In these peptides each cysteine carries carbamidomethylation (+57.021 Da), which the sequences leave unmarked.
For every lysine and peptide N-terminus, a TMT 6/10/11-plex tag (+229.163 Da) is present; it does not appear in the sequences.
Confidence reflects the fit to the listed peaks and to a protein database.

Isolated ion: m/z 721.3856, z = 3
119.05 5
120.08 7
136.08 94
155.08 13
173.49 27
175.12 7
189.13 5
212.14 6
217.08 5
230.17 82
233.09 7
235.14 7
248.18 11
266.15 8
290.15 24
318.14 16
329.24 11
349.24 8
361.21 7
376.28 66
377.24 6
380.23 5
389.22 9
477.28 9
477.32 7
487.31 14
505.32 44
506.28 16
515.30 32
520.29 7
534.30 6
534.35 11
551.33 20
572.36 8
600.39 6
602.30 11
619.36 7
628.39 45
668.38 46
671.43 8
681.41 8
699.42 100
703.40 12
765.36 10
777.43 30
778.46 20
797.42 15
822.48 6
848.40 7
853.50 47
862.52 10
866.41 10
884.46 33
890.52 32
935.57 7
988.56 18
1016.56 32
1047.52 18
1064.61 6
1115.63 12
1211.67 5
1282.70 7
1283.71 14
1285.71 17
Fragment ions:
| m/z | ion |
|---|---|
| 376.28 | y1 +K |
| 505.32 | y2 +E |
| 668.38 | y3 +Y |
| 797.42 | y4 +E |
| 884.46 | y5 +S |
| 1047.52 | y6 +Y |
| 329.24 | b1 +V |
| 515.30 | b3 +GE |
| 628.39 | b4 +I |
| 699.42 | b5 +A |
| 853.50 | b7 +PG |
| 1016.56 | b8 +Y |
| 1115.63 | b9 +V |
| 681.41 | b5-H2O |
| 487.31 | a3 |
| 600.39 | a4 |
| 671.43 | a5 |
| 988.56 | a8 |
| 155.08 | int(PG) |
| 217.08 | int(SE) |
| 318.14 | int(PGY) |
| 136.08 | immonium Y |
| 230.17 | cleaved tag |
Top hit: VGEIAPGYVYSEYEK, 99%
PTMs: only the fixed ones | Molecular formula: C95[13C]8H154N18[15N]2O30 | Calculated monoisotopic mass: 2161.1349 Da | Mass error: +0.0 ppm | Precursor neutral mass: 2161.135 Da

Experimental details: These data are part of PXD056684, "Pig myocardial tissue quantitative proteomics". The sample was taken from Sus scrofa domesticus. Recorded for this sample: strain: Large White; material: myocardial tissue. The sample was digested using trypsin. Fragmentation: HCD; instrument: Orbitrap Fusion.